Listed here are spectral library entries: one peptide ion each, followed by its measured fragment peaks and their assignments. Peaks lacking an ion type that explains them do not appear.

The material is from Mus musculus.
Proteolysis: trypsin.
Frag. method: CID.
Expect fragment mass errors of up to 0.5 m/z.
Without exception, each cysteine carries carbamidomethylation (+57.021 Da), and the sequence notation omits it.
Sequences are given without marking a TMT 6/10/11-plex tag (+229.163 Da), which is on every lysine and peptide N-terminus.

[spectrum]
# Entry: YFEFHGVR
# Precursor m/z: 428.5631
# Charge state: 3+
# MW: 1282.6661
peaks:
    175.07 (6) [y1]
    234.67 (42) [y4++]
    274.15 (4) [y2]
    308.24 (98) [y5++]
    331.17 (84) [y3]
    393.18 (7) [b1]
    394.07 (2) [b1 iso1]
    422.57 (41) [precursor-H2O+++]
    468.13 (39) [y4]
    469.09 (6) [y4 iso1]
    477.32 (32) [b5++]
    505.76 (11) [b6++]
    540.15 (13) [b2]
    541.21 (5) [b2 iso1]
    555.19 (6) [b7++]
    615.13 (9) [y5]
    616.04 (2) [y5 iso1]
    669.25 (100) [b3]
    816.18 (36) [b4]
    817.27 (7) [b4 iso1]
Posterior probability: 99%

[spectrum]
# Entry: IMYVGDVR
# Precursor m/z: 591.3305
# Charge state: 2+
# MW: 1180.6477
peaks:
    274.25 (53) [y2]
    582.42 (4) [precursor-H2O++]
    839.35 (2) [y7]
    908.53 (100) [b6]
Posterior probability: 99%

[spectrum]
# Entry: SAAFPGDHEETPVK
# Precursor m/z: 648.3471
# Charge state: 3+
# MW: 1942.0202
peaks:
    376.19 (11) [y1]
    459.22 (2) [b3]
    475.32 (4) [y2]
    506.73 (26) [b8++]
    534.81 (20) [y7++]
    571.19 (59) [b9++]
    572.21 (100) [y3]
    573.18 (14) [y3 iso1]
    606.16 (19) [b4]
    607.16 (6) [b4 iso1]
    626.68 (14) [b10-H2O++]
    635.78 (86) [b10++]
    642.22 (91) [precursor-H2O+++]
    669.19 (10) [y10++]
    673.17 (35) [y4]
    674.20 (5) [y4 iso1]
    677.22 (52) [b11-H2O++]
    686.26 (97) [b11++]
    784.46 (12) [b13++]
    802.21 (26) [y5]
    803.19 (5) [y5 iso1]
    875.43 (24) [b7]
    931.24 (13) [y6]
    932.25 (2) [y6 iso1]
Posterior probability: 99%

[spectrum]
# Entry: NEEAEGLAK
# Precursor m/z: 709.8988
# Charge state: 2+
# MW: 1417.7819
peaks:
    316.26 (5) [a1]
    344.33 (17) [b1]
    376.33 (47) [y1]
    445.19 (14) [a2]
    447.28 (53) [y2]
    473.33 (44) [b2]
    474.22 (4) [b2 iso1]
    560.29 (13) [y3]
    574.06 (13) [a3]
    585.29 (2) [b3-NH3]
    602.26 (58) [b3]
    603.21 (3) [b3 iso1]
    617.33 (100) [y4]
    618.22 (3) [y4 iso1]
    673.25 (31) [b4]
    674.35 (10) [b4 iso1]
    700.74 (70) [precursor-H2O++]
    728.39 (8) [y5-H2O]
    746.34 (27) [y5]
    784.31 (3) [b5-H2O]
    802.28 (90) [b5]
    803.14 (9) [b5 iso1]
    817.50 (71) [y6]
    859.33 (20) [b6]
    860.35 (4) [b6 iso1]
    928.53 (10) [y7-H2O]
    946.58 (62) [y7]
    972.49 (52) [b7]
    1043.44 (40) [b8]
    1044.39 (6) [b8 iso1]
    1075.55 (26) [y8]
Posterior probability: 99%

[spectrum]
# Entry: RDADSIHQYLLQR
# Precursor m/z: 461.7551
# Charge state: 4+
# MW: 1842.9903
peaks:
    251.24 (2) [b2++]
    303.21 (7) [y2]
    342.36 (9) [b7+++]
    344.38 (10) [b4++]
    385.02 (68) [b8+++]
    387.92 (6) [b5++]
    410.83 (13) [y6++]
    416.26 (19) [y3]
    417.26 (4) [y3 iso1]
    435.17 (3) [b6-H2O++]
    439.46 (42) [b9+++]
    444.43 (14) [b6++]
    457.66 (61) [precursor-H2O++++]
    477.08 (14) [b10+++]
    479.13 (3) [y7++]
    513.02 (100) [b7++]
    529.28 (25) [y4]
    530.31 (7) [y4 iso1]
    577.00 (14) [b8++]
    579.45 (6) [y9++]
    658.41 (3) [b9++]
    672.39 (2) [y11++]
    692.26 (21) [y5]
    693.27 (8) [y5 iso1]
    820.33 (3) [y6]
    821.37 (2) [y6 iso1]
Posterior probability: 99%

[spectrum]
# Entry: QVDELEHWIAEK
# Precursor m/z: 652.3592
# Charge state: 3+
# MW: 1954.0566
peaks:
    376.19 (33) [y1]
    377.06 (4) [y1 iso1]
    505.19 (18) [y2]
    506.05 (3) [y2 iso1]
    506.72 (15) [y6++]
    540.83 (83) [b7++]
    572.05 (14) [b3]
    576.22 (63) [y3]
    577.27 (9) [y3 iso1]
    633.82 (100) [b8++]
    646.36 (17) [precursor-H2O+++]
    689.28 (51) [y4]
    690.38 (71) [b9++]
    692.30 (12) [y9++]
    701.18 (9) [b4]
    725.85 (32) [b10++]
    790.43 (17) [b11++ or y11-H2O++]
    799.34 (2) [y11++]
    814.40 (11) [b5]
    875.29 (24) [y5]
    876.43 (3) [y5 iso1]
    943.18 (21) [b6]
    944.22 (6) [b6 iso1]
Posterior probability: 99%